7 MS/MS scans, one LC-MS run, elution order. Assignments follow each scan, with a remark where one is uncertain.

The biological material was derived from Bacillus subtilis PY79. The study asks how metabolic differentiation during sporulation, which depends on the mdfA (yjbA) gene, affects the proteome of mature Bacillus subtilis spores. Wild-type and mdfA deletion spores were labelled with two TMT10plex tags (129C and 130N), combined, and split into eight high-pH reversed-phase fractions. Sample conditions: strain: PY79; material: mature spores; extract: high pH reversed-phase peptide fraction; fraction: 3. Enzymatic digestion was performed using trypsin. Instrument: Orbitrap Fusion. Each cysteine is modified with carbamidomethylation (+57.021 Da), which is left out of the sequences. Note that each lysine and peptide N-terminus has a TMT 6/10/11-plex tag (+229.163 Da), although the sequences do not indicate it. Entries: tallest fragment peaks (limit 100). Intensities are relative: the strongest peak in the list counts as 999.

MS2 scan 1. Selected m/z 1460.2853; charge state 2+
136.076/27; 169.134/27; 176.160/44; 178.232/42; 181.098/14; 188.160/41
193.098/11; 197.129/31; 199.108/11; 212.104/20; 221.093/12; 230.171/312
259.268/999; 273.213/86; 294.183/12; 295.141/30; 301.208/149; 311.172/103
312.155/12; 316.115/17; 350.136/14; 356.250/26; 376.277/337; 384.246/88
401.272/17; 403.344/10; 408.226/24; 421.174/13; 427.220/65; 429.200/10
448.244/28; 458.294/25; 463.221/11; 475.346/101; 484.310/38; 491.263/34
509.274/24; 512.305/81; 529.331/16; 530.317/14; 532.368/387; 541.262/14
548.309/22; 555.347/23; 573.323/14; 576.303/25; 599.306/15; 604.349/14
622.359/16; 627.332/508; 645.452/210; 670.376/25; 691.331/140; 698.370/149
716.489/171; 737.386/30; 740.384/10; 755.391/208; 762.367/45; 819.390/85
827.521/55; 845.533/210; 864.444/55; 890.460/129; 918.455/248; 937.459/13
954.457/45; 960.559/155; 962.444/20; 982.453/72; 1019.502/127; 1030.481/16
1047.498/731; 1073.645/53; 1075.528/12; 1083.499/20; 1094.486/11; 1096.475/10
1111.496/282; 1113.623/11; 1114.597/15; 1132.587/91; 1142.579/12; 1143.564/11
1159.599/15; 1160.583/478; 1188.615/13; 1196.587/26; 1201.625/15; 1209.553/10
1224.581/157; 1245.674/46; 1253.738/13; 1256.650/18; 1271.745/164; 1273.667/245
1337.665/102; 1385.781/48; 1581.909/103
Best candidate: AM(ox)QDAGYEIIPVNPTIDEALGVK at M+1 - 0.99
Mods: oxidation on M2
Molecular formula: C124[13C]8H214N28[15N]2O41S
Share of listed intensity explained: 74%
Backbone bonds with an ion: 20 of 22
Precursor neutral mass: 2918.556 Da (M+1 peak)
Order taken from the database: P11-V12, P14-T15
Matched peaks: 1047.50: b8-CH4SO+, 627.33: b4-CH4SO+, 1160.58: b9-CH4SO+, 532.37: y3+, 376.28: y1+, 230.17: tag ion, 1111.50: b8+, 918.46: b7-CH4SO+, 1273.67: b10-CH4SO+, 645.45: y4+, 845.53: y6+, 755.39: b6-CH4SO+, 716.49: y5+, 1271.75: y10+, 1224.58: b9+, 960.56: y7+, 301.21: b1+, 698.37: b5-CH4SO+, 691.33: b4+, 1581.91: y13+, 311.17: int. PVN, 1337.67: b10+, 475.35: y2+, 384.25: b2-CH4SO+, 273.21: a1+, 819.39: b6+, 512.31: b3-CH4SO+, 982.45: b7+, 427.22: int. PTID, 827.52: y6-H2O+, 1073.65: y8+, 1385.78: y11+, 954.46: a7+, 762.37: b5+, 448.24: b2+, 136.08: imm. Y, 1196.59: a9+, 576.30: b3+, 408.23: int. PVNP, 509.27: int. PVNPT, 548.31: a3+, 1083.50: a8+, 316.12: int. DEA, 622.36: int. PVNPTI, 350.14: int. GYE, 421.17: int. AGYE, 1253.74: y10-H2O+, 463.22: int. GYEI, 429.20: int. IDEA

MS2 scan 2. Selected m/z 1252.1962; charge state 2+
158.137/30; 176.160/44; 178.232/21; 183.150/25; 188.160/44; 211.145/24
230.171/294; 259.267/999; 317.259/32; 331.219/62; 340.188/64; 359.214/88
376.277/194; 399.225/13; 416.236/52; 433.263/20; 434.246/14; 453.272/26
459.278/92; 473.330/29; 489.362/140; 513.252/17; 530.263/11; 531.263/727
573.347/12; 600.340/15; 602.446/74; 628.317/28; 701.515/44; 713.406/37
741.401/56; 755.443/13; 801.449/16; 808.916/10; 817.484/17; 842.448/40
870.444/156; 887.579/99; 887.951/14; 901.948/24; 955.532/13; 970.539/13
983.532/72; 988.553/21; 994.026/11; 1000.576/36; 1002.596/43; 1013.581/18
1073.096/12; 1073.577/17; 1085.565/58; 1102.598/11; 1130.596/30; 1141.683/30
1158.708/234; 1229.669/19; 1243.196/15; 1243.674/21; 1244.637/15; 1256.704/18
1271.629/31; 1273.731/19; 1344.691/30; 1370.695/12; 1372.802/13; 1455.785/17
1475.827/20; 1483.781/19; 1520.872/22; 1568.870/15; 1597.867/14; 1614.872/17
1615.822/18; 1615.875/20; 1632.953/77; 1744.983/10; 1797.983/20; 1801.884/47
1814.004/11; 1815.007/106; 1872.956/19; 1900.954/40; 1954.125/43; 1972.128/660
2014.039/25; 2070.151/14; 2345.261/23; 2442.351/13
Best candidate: EGDPLEIFVDRDGEVILK at M+1 - 0.99
Mods: only the fixed ones
Molecular formula: C107[13C]8H186N24[15N]2O35
Share of listed intensity explained: 64%
Backbone bonds with an ion: 15 of 17
Precursor neutral mass: 2502.378 Da (M+1 peak)
Order taken from the database: R11-D12, G13-E14
Matched peaks: 531.26: b3+, 1972.13: y15+, 230.17: tag ion, 1158.71: y8+, 376.28: y1+, 870.44: b6+, 489.36: y2+, 887.58: y6+, 359.21: b1+, 1632.95: y12+, 602.45: y3+, 983.53: b7+, 340.19: int. PLE, 331.22: a1+, 741.40: b5+, 416.24: b2+, 1801.88: b14+, 701.52: y4+, 1954.13: y15-H2O+, 1900.95: b15+, 842.45: a6+, 713.41: a5+, 1344.69: b10+, 1130.60: b8+, 1141.68: y8-NH3+, 628.32: b4+, 453.27: int. PLEI, 2014.04: b16+, 183.15: int. PL-CO, 211.15: int. PL, 1229.67: b9+, 1872.96: a15+, 1273.73: y9+, 1256.70: y9-NH3+, 1615.82: b12+, 513.25: b3-H2O+, 600.34: int. PLEIF, 1243.20: parent-NH3++, 2070.15: y16-NH3+, 1372.80: y10+, 955.53: a7+, 399.23: int. GEVI, 1102.60: a8+, 1744.98: y13-NH3+

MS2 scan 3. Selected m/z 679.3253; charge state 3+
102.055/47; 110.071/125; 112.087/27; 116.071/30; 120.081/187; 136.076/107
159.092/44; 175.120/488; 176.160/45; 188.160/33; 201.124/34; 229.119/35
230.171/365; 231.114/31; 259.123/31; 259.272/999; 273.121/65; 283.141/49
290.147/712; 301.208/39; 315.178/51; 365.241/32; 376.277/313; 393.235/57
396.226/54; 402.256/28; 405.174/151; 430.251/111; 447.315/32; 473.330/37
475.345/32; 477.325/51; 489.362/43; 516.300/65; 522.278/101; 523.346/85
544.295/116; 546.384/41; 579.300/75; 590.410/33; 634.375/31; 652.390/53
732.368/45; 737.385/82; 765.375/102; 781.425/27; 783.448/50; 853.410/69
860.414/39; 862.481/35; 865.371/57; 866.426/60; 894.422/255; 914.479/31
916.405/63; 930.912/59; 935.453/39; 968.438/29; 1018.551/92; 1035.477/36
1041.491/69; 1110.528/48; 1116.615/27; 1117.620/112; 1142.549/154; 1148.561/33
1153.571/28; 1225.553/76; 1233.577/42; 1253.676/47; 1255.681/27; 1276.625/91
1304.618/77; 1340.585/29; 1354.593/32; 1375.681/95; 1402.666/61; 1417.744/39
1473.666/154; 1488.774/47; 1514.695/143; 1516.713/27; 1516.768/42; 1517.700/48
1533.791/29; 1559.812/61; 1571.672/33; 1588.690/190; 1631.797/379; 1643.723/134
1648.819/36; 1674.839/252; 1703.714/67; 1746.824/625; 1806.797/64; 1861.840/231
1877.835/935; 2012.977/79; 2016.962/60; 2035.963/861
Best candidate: no peptide assigned
Precursor neutral mass: 2034.954 Da

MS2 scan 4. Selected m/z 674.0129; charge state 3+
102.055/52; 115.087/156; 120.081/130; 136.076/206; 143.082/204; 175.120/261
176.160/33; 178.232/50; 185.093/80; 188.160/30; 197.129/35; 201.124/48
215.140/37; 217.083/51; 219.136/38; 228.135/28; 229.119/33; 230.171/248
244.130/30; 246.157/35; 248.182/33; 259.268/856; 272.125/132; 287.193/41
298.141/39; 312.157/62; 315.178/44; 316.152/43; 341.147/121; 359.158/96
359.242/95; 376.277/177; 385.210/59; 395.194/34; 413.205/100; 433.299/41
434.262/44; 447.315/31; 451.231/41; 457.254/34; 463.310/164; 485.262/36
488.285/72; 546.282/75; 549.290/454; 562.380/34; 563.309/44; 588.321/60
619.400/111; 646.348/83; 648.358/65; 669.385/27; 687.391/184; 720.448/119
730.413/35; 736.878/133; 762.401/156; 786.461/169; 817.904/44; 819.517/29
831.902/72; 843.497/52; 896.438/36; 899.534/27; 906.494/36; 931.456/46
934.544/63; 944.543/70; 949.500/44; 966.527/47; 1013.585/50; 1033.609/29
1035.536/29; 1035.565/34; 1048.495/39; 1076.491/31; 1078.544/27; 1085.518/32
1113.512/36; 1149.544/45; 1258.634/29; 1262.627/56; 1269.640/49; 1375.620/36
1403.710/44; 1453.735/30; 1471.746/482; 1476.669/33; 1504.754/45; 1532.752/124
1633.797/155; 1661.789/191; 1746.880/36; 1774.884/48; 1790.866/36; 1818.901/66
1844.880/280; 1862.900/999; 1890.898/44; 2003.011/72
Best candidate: GFDVNYETLIEEIAR with a sodium ion in place of a proton (+21.982 Da); the site is not settled - 0.90
Precursor neutral mass: 2019.017 Da
Matched peaks: 1471.75: y12+, 549.29: b3+, 175.12: y1+, 230.17: tag ion, 136.08: imm. Y, 1661.79: b12+, 762.40: b5+, 1633.80: a12+, 120.08: imm. F, 1532.75: b11+, 359.24: y3+, 488.29: y4+, 944.54: y8+, 648.36: b4+, 102.06: imm. E, 843.50: y7+, 1774.88: b13+, 1504.75: a11+, 434.26: b2+, 1403.71: b10+, 287.19: b1+, 1048.50: a7+, 485.26: int. LIEE, 1746.88: a13+, 246.16: y2+, 730.41: y6+, 1076.49: b7+, 1453.74: y12-H2O+, 1258.63: y10+, 1078.54: y9-NH3+

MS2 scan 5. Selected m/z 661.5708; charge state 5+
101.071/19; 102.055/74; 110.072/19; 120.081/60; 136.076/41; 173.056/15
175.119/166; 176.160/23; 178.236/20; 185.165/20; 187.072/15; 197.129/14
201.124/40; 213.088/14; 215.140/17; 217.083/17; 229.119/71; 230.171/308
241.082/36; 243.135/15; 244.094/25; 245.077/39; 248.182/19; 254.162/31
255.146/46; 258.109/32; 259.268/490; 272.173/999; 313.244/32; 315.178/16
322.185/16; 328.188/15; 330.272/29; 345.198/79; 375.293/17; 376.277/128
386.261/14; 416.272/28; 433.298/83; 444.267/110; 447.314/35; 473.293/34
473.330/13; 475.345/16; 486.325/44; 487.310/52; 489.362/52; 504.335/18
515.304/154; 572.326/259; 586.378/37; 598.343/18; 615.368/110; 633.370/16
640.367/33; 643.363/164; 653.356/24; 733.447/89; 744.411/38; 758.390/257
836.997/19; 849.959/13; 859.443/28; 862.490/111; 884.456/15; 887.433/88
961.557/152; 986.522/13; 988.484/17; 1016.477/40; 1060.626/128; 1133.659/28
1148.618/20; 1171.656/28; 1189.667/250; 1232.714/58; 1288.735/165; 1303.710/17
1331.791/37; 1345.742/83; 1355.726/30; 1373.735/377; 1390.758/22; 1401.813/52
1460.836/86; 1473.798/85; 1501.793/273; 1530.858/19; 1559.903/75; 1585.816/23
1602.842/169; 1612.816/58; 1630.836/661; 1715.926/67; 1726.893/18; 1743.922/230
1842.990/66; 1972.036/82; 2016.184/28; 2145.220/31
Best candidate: DVAGADEEKQELVEVVEFLKDPR at M+1 - 0.99
Mods: only the fixed ones
Molecular formula: C138[13C]12H243N32[15N]3O47
Share of listed intensity explained: 73%
Backbone bonds with an ion: 18 of 22
Precursor neutral mass: 3302.818 Da (M+1 peak)
Order taken from the database: E17-D21
Matched peaks: 272.17: y2+, 1630.84: b11+, 1373.74: b9+, 230.17: tag ion, 1501.79: b10+, 572.33: b4+, 758.39: b6+, 1743.92: b12+, 1602.84: a11+, 175.12: y1+, 643.36: b5+, 515.30: b3+, 615.37: a5+, 444.27: b2+, 733.45: int. FLKD, 887.43: b7+, 1460.84: y10+, 1473.80: a10+, 1345.74: a9+, 1972.04: b14+, 345.20: b1+, 1559.90: y11+, 102.06: imm. E, 229.12: int. VE, 1715.93: a12+, 1842.99: b13+, 120.08: imm. F, 1232.71: y8+, 1612.82: b11-H2O+, 487.31: a3+, 255.15: y2-NH3+, 486.33: int. KQ, 201.12: int. VE-CO, 1016.48: b8+, 245.08: int. DE, 744.41: int. EEKQ, 1331.79: y9+, 586.38: int. LKD, 473.29: int. KD, 258.11: int. QE, 254.16: y2-H2O+, 1355.73: b9-H2O+, 859.44: a7+, 416.27: a2+, 1133.66: y7+, 244.09: int. GAD, 101.07: imm. Q, 837.00: y12++, 1726.89: b12-NH3+, 215.14: int. EL-CO, 988.48: a8+, 217.08: int. DE-CO, 243.14: int. EL, 328.19: int. VEV, 187.07: int. AD, 213.09: int. DP, 986.52: b14++

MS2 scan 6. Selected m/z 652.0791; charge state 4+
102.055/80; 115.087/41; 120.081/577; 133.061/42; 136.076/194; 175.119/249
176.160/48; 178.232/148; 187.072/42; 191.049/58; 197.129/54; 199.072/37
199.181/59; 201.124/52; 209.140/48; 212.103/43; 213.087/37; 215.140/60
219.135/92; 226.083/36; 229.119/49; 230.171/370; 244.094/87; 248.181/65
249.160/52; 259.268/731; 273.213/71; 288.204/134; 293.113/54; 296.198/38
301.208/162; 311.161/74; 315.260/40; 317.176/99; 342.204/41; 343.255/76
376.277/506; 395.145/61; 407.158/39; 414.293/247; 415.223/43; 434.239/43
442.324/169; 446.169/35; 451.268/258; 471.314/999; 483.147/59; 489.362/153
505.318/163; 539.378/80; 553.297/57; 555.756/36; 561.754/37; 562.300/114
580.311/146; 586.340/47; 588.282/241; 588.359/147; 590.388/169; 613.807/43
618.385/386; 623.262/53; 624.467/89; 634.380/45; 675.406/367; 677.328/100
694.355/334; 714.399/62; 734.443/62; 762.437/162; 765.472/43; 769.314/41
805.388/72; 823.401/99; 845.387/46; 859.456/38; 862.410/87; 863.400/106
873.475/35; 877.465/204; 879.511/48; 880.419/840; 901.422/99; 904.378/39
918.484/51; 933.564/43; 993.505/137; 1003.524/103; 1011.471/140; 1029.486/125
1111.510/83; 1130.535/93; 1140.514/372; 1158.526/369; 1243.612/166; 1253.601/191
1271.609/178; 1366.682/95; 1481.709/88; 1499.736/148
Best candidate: ALGFGSDQEILDLIGENEYLR, carrying an aluminium ion in place of three protons (+23.958 Da) at an undetermined site - 0.90
Precursor neutral mass: 2604.287 Da
Matched peaks: 471.31: b3+, 880.42: y7+, 120.08: imm. F, 618.39: b4+, 1140.51: b9-H2O+, 230.17: tag ion, 1158.53: b9+, 675.41: b5+, 694.36: y5+, 451.27: y3+, 175.12: y1+, 414.29: b2+, 877.47: b7+, 136.08: imm. Y, 1253.60: b10-H2O+, 1271.61: b10+, 590.39: a4+, 1243.61: a10+, 762.44: b6+, 301.21: b1+, 580.31: y4+, 993.51: y8+, 288.20: y2+, 562.30: y4-H2O+, 863.40: y7-NH3+, 677.33: y5-NH3+, 823.40: y6+, 1366.68: b11-H2O+, 1130.54: a9+, 1481.71: b12-H2O+, 862.41: y7-H2O+, 244.09: int. DQ, 102.06: imm. E, 805.39: y6-H2O+, 273.21: a1+, 734.44: a6+, 293.11: int. EY, 201.12: int. LD-CO, 229.12: int. LD, 434.24: y3-NH3+, 187.07: int. GE, 342.20: int. ILD, 407.16: int. NEY, 859.46: b7-H2O+

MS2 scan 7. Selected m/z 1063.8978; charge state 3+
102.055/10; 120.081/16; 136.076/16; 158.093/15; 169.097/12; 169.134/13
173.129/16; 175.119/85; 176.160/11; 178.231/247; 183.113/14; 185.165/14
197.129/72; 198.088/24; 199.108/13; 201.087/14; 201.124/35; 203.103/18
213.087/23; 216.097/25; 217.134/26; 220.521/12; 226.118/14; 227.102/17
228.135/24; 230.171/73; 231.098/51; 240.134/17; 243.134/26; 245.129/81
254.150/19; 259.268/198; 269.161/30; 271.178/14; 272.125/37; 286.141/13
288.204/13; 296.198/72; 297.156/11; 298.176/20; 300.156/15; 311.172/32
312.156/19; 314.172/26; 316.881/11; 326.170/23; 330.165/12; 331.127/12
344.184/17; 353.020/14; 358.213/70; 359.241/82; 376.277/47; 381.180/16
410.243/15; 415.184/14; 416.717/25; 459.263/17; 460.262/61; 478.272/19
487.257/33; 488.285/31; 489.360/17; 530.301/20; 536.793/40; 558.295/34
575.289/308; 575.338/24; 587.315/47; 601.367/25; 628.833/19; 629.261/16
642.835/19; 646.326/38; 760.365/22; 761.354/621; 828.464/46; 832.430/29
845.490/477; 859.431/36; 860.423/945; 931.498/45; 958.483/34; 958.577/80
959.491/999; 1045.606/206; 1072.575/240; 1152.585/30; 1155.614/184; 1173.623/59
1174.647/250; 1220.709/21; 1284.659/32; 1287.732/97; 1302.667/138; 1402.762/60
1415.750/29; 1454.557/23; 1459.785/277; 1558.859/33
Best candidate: ETN(deam)ADVVITEIGGTVGDIESLPFLEAIR at M+1 - 0.90
Mods: deamidation on N3
Molecular formula: C138[13C]4H231N32[15N]O49
Share of listed intensity explained: 82%
Backbone bonds with an ion: 23 of 27
Precursor neutral mass: 3188.672 Da (M+1 peak)
Order taken from the database: E1-T2, G12-T14, P22-F23
Matched peaks: 959.49: b7+, 860.42: b6+, 761.35: b5+, 845.49: y7+, 575.29: b3+, 1459.79: y13+, 1174.65: y10+, 1072.58: b8+, 1045.61: y9+, 1155.61: b9-H2O+, 1302.67: b10+, 1287.73: y11+, 175.12: y1+, 359.24: y3+, 245.13: int. PF, 958.58: y8+, 230.17: tag ion, 358.21: int. LPF, 460.26: b2+, 1402.76: y12+, 1173.62: b9+, 231.10: int. TE, 828.46: y7-NH3+, 931.50: a7+, 646.33: b4+, 272.13: int. VGD, 201.12: int. TV, 558.30: int. PFLEA, 487.26: int. PFLE, 1558.86: y14+, 1284.66: b10-H2O+, 488.29: y4+, 1415.75: b11+, 832.43: a6+, 243.13: int. EI, 314.17: int. DVV, 217.13: int. PF-CO, 216.10: int. GGT, 601.37: y5+, 228.14: int. IGG, 198.09: int. GGT-H2O, 213.09: int. TE-H2O, 326.17: int. ITE-H2O, 298.18: int. SLP, 312.16: int. IES-H2O, 203.10: int. TE-CO, 344.18: int. ITE, 173.13: int. TV-CO, 120.08: imm. F, 300.16: int. EIG, 158.09: y1-NH3+, 271.18: y2-NH3+, 415.18: int. GDIE, 183.11: int. TV-H2O, 201.09: int. EA, 286.14: int. ADV, 288.20: y2+, 330.17: int. IES, 102.06: imm. E